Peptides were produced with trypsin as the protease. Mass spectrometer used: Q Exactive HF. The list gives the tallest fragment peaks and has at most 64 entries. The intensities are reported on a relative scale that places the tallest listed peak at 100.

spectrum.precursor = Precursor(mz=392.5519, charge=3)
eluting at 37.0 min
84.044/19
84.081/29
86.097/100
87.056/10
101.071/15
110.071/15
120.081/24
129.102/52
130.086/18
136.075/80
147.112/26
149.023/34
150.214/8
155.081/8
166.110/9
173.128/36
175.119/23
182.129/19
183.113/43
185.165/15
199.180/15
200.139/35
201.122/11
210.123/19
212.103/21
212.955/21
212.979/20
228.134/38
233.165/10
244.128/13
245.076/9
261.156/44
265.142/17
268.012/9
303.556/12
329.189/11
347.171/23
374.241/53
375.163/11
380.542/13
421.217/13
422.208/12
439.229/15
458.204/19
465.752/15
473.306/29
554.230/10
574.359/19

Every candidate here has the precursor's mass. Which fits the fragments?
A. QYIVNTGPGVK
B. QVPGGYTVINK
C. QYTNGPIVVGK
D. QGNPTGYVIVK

B fits best. Matches (b and y ions) = 1 for A, 7 for B, 1 for C and 1 for D.

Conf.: firm, 99%
Ions assigned: 86.097 -> immonium L/I; 136.075 -> immonium Y; 374.241 -> y3+; 129.102 -> y1-H2O+; 261.156 -> y2+; 183.113 -> int TV-H2O; 228.134 -> b2+; 173.128 -> int TV-CO; 200.139 -> a2+; 473.306 -> y4+; 84.081 -> immonium K-NH3; 147.112 -> y1+; 212.103 -> int PGG; 84.044 -> immonium Q-NH3; 574.359 -> y5+; 210.123 -> b2-H2O+; 130.086 -> y1-NH3+; 101.071 -> a1+; 465.752 -> y9-H2O++; 439.229 -> b5+; 244.128 -> y2-NH3+; 421.217 -> b5-H2O+; 422.208 -> b5-NH3+; 201.122 -> int TV; 375.163 -> int PGGY; 87.056 -> immonium N; 155.081 -> int PG